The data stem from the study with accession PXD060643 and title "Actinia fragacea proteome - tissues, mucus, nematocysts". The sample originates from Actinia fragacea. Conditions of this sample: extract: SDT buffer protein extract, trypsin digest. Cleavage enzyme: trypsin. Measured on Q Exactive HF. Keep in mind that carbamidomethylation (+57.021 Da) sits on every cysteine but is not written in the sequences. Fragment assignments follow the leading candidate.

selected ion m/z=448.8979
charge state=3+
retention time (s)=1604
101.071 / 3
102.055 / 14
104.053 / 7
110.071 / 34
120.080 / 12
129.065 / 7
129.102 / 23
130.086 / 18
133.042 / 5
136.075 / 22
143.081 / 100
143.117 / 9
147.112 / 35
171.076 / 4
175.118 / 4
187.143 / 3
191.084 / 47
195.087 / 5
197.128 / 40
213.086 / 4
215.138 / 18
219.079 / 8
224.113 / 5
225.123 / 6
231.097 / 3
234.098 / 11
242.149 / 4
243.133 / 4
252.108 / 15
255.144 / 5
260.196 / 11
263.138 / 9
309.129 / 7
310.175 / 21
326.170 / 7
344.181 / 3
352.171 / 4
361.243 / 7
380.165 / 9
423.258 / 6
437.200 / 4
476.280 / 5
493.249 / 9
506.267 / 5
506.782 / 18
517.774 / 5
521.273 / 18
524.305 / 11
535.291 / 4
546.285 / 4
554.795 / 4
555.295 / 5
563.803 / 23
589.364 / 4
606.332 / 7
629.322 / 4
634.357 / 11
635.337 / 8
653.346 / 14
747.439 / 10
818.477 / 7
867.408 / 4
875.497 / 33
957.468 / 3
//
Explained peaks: 191.08 is a2; 147.11 is y1; 110.07 is imm(H); 875.50 is y8; 563.80 is y11++; 129.10 is y1-H2O; 506.78 is y9++; 130.09 is y1-NH3; 521.27 is y4; 252.11 is internal-GGH; 634.36 is y5; 260.20 is y2; 747.44 is y6; 219.08 is b2; 309.13 is internal-GGHG; 818.48 is y7; 361.24 is y3; 104.05 is imm(M); 133.04 is imm(C(cam)); 555.30 is y11-NH3++; 242.15 is internal-GAL; 629.32 is y12++; 554.80 is y11-H2O++; 535.29 is y10++
Rank 1: SMGGHGALICTLK
Probability: 0.99
Theoretical neutral mass: 1343.6690 Da